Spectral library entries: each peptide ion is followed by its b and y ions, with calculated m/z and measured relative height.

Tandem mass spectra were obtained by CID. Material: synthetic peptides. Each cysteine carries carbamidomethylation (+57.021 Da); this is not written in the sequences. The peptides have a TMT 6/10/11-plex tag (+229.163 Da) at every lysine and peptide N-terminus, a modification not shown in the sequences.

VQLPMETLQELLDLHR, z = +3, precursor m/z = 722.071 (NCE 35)
pk 213.135 2 (y3²⁺)
pk 312.178 15 (y2)
pk 329.239 3 (b1)
pk 383.732 3 (y6²⁺)
pk 425.262 33 (y3)
pk 448.253 3 (y7²⁺)
pk 457.297 14 (b2)
pk 512.283 8 (y8²⁺)
pk 540.289 64 (y4)
pk 568.825 6 (y9²⁺)
pk 570.381 95 (b3)
pk 619.349 14 (y10²⁺)
pk 653.373 67 (y5)
pk 667.434 6 (b4)
pk 683.870 8 (y11²⁺)
pk 749.390 2 (y12²⁺)
pk 766.457 56 (y6)
pk 797.917 8 (y13²⁺)
pk 798.474 30 (b5)
pk 854.459 3 (y14²⁺)
pk 895.500 100 (y7)
pk 918.488 3 (y15²⁺)
pk 927.517 33 (b6)
pk 995.548 39 (b15²⁺)
pk 1023.558 50 (y8)
pk 1028.565 36 (b7)
pk 1136.642 8 (y9)
pk 1141.649 35 (b8)
pk 1237.690 5 (y10)
pk 1269.707 6 (b9)
pk 1366.733 2 (y11)
pk 1398.750 3 (b10)
pk 1853.029 3 (b14)

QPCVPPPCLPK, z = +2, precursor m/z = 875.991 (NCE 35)
pk 358.229 24 (b1)
pk 376.276 3 (y1)
pk 455.282 1 (b2)
pk 470.778 4 (y6²⁺)
pk 473.328 25 (y2)
pk 519.304 12 (y7²⁺)
pk 586.413 3 (y3)
pk 615.312 18 (b3)
pk 697.380 6 (y10²⁺)
pk 714.381 57 (b4)
pk 746.443 1 (y4)
pk 811.433 4 (b5)
pk 843.496 17 (y5)
pk 940.549 16 (y6)
pk 1037.602 100 (y7)
pk 1136.670 3 (y8)
pk 1165.570 2 (b8)
pk 1278.654 9 (b9)
pk 1393.753 28 (y10)

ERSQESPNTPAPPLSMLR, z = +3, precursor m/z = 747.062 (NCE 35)
pk 288.203 7 (y2)
pk 301.677 11 (b3²⁺)
pk 358.710 7 (y6²⁺)
pk 359.213 9 (b1)
pk 365.706 5 (b4²⁺)
pk 407.236 59 (y7²⁺)
pk 430.227 41 (b5²⁺)
pk 442.755 5 (y8²⁺)
pk 473.743 23 (b6²⁺)
pk 491.281 11 (y9²⁺)
pk 506.276 14 (y4)
pk 515.314 7 (b2)
pk 541.805 7 (y10²⁺)
pk 579.291 52 (b8²⁺)
pk 598.826 5 (y11²⁺)
pk 619.360 11 (y5)
pk 629.815 61 (b9²⁺)
pk 647.353 14 (y12²⁺)
pk 678.341 20 (b10²⁺)
pk 690.869 25 (y13²⁺)
pk 713.860 55 (b11²⁺)
pk 716.412 43 (y6)
pk 730.405 18 (b4)
pk 755.390 2 (y14²⁺)
pk 762.386 11 (b12²⁺)
pk 810.913 5 (b13²⁺)
pk 813.465 77 (y7)
pk 819.419 9 (y15²⁺)
pk 859.447 11 (b5)
pk 862.935 11 (y16²⁺)
pk 867.455 14 (b14²⁺)
pk 884.502 20 (y8)
pk 910.971 7 (b15²⁺)
pk 940.986 11 (y17²⁺)
pk 946.479 18 (b6)
pk 976.491 14 (b16²⁺)
pk 981.555 100 (y9)
pk 1033.033 25 (b17²⁺)
pk 1043.532 11 (b7)
pk 1082.603 9 (y10)
pk 1157.575 7 (b8)
pk 1196.646 5 (y11)
pk 1258.623 14 (b9)
pk 1293.698 7 (y12)
pk 1380.730 5 (y13)
pk 1426.712 7 (b11)